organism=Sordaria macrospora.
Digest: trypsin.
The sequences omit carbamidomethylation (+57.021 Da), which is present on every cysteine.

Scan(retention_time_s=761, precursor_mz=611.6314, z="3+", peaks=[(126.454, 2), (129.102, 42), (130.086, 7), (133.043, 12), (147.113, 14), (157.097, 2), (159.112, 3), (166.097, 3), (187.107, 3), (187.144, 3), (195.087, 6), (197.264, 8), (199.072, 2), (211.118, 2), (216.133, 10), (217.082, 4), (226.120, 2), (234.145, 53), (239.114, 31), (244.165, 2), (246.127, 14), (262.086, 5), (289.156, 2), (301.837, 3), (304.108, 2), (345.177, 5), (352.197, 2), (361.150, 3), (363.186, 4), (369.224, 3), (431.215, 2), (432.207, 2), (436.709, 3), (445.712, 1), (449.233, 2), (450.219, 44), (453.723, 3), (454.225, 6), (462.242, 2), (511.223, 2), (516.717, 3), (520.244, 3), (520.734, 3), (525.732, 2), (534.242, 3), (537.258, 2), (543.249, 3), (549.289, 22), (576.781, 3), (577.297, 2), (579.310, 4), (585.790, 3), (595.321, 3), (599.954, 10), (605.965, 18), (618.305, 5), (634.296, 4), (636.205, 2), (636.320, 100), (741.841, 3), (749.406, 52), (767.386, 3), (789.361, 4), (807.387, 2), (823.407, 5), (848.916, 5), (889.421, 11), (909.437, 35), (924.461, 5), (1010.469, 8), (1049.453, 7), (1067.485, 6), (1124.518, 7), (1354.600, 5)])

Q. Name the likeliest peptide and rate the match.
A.
1. HTLKDNGGTCISVSESK [near certain]

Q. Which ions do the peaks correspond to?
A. 129.102: y1-H2O, 130.086: y1-NH3, 133.043: immonium C(cam), 147.113: y1, 159.112: internal SV-CO, 187.107: internal SV, 199.072: internal SE-H2O, 211.118: a2, 216.133: y2-H2O, 217.082: internal SE, 234.145: y2, 239.114: b2, 262.086: internal TC, 289.156: b5-H2O(2+), 345.177: y3-H2O, 352.197: b3, 363.186: y3, 432.207: y4-H2O, 450.219: y4, 453.723: b9-H2O(2+), 549.289: y5, 595.321: b5, 605.965: prec-NH3(3+), 618.305: y6-H2O, 634.296: b12-NH3(2+), 636.320: y6, 749.406: y7, 823.407: b8, 909.437: y8, 924.461: b9, 1010.469: y9, 1124.518: y11